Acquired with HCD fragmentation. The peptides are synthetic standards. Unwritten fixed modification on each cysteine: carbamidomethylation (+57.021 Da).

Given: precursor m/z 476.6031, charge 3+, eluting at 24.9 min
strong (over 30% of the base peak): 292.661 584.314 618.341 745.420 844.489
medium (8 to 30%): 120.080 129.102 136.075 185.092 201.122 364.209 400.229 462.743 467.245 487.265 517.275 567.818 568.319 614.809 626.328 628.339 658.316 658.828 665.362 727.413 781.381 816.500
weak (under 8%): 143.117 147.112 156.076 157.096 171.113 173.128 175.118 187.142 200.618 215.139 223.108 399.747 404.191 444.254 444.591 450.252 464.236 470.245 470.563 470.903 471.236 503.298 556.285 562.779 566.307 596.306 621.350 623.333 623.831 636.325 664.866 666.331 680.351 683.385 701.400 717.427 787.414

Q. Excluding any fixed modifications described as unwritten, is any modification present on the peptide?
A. None.

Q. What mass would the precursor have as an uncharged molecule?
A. The value is 1426.787 Da, the product of (m/z − 1.00728) and 3.

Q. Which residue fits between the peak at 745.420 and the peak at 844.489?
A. Observed 99.069, residue mass 99.068, matched to valine (V).

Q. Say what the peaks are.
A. 175.12 = y1 | 400.23 = y3 | 200.62 = y3^2+ | 487.27 = y4 | 584.31 = y5 | 292.66 = y5^2+ | 683.39 = y6 | 621.35 = y11^2+ | 664.87 = y12^2+ | 444.25 = b4 | 745.42 = b7 | 844.49 = b8 | 566.31 = y5-18 | 727.41 = b7-18 | 364.21 = b7-18^2+ | 618.34 = b12-18^2+ | 717.43 = a7 | 157.10 = internal PS-28 | 173.13 = internal SI-28 | 185.09 = internal PS | 187.14 = internal IT-28 | 201.12 = internal SI | 215.14 = internal IT

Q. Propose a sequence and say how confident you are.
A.
- VSTRSITVPSPQR	very strong

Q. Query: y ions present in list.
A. y1, y3, y4, y5, y6, y11 and y12.